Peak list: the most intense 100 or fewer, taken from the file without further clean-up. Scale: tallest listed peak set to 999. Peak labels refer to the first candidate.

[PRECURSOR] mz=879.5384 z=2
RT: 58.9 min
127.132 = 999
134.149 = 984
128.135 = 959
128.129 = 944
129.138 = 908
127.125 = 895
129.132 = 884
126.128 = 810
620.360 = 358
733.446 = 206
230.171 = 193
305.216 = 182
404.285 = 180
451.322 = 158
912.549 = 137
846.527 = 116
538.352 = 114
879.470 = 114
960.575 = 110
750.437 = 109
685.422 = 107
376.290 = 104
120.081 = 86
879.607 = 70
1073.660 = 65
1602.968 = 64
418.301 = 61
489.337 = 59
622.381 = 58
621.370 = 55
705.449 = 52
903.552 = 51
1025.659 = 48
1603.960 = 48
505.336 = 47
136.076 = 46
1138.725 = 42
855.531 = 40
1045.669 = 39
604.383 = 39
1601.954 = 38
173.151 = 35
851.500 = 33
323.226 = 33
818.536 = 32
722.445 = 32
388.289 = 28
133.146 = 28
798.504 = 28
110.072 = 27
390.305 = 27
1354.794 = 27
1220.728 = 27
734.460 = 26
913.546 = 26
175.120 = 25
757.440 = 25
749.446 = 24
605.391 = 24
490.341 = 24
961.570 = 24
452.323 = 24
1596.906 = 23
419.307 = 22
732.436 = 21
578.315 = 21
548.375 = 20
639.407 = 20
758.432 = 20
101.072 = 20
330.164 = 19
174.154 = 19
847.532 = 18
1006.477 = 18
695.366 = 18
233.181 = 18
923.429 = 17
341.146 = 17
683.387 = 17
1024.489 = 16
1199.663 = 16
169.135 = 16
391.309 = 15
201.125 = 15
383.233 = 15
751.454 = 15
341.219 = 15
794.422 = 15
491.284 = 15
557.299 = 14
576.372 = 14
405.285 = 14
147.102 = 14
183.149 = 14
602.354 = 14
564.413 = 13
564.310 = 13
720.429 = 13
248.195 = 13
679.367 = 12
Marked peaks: 451.32 (y(1) +K[TMTpro]), 538.35 (y(2) +S), 685.42 (y(3) +F), 798.50 (y(4) +L), 855.53 (y(5) +G), 912.55 (y(6) +G), 1138.73 (y(8) +LL), 1354.79 (y(10) +TD), 404.29 (b(1) +[TMTpro]-V), 505.34 (b(2) +T), 620.36 (b(3) +D), 733.45 (b(4) +L), 846.53 (b(5) +L), 903.55 (b(6) +G), 960.58 (b(7) +G), 1073.66 (b(8) +L), 1220.73 (b(9) +F), 602.35 (b(3)-H2O), 376.29 (a(1)), 705.45 (a(4)), 818.54 (a(5)), 1045.67 (a(8)), 341.22 (internal LLGG), 120.08 (imm(F)), 305.22 (tag ion), 126.13 (reporter), 127.13 (reporter), 127.13 (reporter), 128.13 (reporter), 128.14 (reporter), 129.13 (reporter), 129.14 (reporter), 133.15 (reporter), 134.15 (reporter), 405.29 (b(1) M+1), 452.32 (y(1) M+1), 621.37 (b(3) M+1), 847.53 (b(5) M+1), 913.55 (y(6) M+1), 961.57 (b(7) M+1)
Top hit: [TMTpro]-VTDLLGGLFSK[TMTpro] - 0.99
Modified residues: a TMTpro tag on the N-terminus and a TMTpro tag on K11; Mass error: +2.2 ppm; Intensity explained: 84%; Backbone bonds with an ion: 10 of 10; Protein match: Mitochondrial import inner membrane translocase subunit TIM44 (Timm44, O35857); Residues: 283-293

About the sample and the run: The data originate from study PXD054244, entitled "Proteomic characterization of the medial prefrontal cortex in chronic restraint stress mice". Biological source: Mus musculus. Chronic restraint stress was used to model depression in mice, and proteins of the medial prefrontal cortex were compared between stressed and control mice by TMT-labelled quantitative proteomics. Differential proteins were analysed for functional enrichment, pointing to synaptic function, autophagy and Wnt2b/beta-catenin signalling. Sample details: material: medial prefrontal cortex. Cleaved with trypsin. Acquisition instrument: Orbitrap Fusion Lumos.